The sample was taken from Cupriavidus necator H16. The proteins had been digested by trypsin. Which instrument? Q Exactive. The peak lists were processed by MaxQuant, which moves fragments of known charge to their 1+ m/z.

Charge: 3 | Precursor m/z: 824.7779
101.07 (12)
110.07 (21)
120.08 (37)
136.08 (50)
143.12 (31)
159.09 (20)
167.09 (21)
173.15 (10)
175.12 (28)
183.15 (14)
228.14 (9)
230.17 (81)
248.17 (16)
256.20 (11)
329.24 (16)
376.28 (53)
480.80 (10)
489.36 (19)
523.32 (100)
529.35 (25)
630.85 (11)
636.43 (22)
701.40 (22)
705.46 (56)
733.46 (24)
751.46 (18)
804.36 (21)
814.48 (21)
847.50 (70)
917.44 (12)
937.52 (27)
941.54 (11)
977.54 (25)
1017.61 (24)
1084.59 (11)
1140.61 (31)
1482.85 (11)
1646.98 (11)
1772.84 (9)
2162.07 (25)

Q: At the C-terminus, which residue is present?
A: Lysine (K)

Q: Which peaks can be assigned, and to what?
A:
376.28	y1 +K(+229.16)
489.36	y2 +L
636.43	y3 +F
751.46	y4 +D
937.52	y6 +GE
1084.59	y7 +F
329.24	b1 +(+229.16)-V
523.32	b2 +H(+57.02)
733.46	b4 +PI
847.50	b5 +N
480.80	b6^2+ +I
1017.61	b7 +G
630.85	b10^2+ +AGD
705.46	a4
228.14	internal IN
101.07	imm(Q)
110.07	imm(H)
120.08	imm(F)
230.17	whole tag

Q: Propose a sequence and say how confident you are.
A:
1) (+229.16)-VH(+57.02)PINIGAGDQFGEDFLK(+229.16) (0.90)